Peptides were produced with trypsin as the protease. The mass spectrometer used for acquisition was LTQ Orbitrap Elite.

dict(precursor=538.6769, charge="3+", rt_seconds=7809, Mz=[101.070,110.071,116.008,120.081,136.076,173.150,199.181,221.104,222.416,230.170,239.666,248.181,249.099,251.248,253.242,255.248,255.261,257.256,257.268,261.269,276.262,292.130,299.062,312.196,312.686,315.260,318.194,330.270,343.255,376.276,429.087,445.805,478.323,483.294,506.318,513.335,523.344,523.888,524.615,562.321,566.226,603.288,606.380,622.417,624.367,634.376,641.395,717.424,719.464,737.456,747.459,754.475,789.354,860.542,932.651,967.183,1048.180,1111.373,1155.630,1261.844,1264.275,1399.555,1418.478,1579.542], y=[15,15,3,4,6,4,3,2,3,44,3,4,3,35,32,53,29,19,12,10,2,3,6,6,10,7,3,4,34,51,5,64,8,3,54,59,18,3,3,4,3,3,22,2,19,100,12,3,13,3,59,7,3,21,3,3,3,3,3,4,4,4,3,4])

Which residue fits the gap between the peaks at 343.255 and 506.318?
The spacing of 163.063 matches tyrosine (Y), whose residue mass is 163.063.

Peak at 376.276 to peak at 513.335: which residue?
With a residue mass of 137.059, histidine (H) matches the gap of 137.059.

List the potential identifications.
(tmt)-LYQLLLQHK(tmt)
Confidence: near certain
Alternative assignments: nothing close

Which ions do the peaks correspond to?
immonium Q 101.070
immonium H 110.071
immonium Y 136.076
whole tag 230.170
internal YQ 292.130
y(3)-NH3++ 312.686
a(1)+ 315.260
b(1)+ 343.255
y(1)+ 376.276
a(2)+ 478.323
b(2)+ 506.318
y(2)+ 513.335
a(3)+ 606.380
y(3)-NH3+ 624.367
b(3)+ 634.376
y(3)+ 641.395
a(4)+ 719.464
y(4)-NH3+ 737.456
b(4)+ 747.459
y(4)+ 754.475
b(5)+ 860.542